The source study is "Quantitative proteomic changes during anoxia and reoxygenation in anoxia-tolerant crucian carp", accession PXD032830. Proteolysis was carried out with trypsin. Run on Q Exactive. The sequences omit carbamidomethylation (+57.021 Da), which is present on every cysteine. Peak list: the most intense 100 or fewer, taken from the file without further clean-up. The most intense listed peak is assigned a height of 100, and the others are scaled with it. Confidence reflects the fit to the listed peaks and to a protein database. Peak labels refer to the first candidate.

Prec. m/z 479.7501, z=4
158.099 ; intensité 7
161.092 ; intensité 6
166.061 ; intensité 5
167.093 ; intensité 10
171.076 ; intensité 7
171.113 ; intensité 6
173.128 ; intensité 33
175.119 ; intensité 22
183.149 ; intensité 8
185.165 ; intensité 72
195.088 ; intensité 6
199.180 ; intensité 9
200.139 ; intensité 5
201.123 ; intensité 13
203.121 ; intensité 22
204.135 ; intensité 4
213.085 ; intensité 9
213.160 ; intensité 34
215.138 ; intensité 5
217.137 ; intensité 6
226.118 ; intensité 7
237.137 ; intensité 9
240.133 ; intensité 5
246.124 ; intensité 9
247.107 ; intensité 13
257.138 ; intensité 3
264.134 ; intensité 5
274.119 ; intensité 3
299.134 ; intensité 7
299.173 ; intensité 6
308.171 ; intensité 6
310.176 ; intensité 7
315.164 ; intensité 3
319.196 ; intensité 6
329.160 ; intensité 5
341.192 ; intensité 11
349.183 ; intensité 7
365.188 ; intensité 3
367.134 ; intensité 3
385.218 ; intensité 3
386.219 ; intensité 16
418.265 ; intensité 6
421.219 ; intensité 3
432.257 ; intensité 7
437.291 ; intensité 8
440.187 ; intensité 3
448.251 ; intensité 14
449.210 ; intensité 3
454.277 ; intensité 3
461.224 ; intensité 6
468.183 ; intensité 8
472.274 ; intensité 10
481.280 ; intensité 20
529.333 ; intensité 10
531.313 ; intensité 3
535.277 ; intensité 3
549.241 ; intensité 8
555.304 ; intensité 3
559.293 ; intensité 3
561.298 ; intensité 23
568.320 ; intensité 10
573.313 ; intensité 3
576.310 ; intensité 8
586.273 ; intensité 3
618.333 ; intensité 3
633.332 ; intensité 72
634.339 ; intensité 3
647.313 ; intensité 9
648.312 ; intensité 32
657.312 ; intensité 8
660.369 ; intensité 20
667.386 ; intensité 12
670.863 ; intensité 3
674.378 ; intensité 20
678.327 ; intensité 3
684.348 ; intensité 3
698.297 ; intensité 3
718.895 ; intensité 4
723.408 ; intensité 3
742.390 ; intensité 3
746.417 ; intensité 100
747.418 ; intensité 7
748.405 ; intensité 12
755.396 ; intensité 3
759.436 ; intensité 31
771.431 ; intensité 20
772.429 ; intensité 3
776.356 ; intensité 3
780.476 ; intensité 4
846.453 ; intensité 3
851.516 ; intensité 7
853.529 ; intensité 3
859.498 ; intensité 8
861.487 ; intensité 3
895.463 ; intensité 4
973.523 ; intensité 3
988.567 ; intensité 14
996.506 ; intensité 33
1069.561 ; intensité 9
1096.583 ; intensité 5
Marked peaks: {"204.135": "y2 +GK", "341.192": "y3 +H", "454.277": "y4 +L", "568.320": "y5 +N", "667.386": "y6 +V", "780.476": "y7 +I", "851.516": "y8 +A", "988.567": "y9 +H", "718.895": "y13²⁺", "171.076": "b2-H2O", "299.134": "b3-H2O", "161.092": "a2"}
Top candidate: STQYPDVHHAIVNLHGK
Certainty: probable
Modifications: none
Formula: C85H130N26O25
Precursor mass error: +0.7 ppm
Explained intensity: 8%
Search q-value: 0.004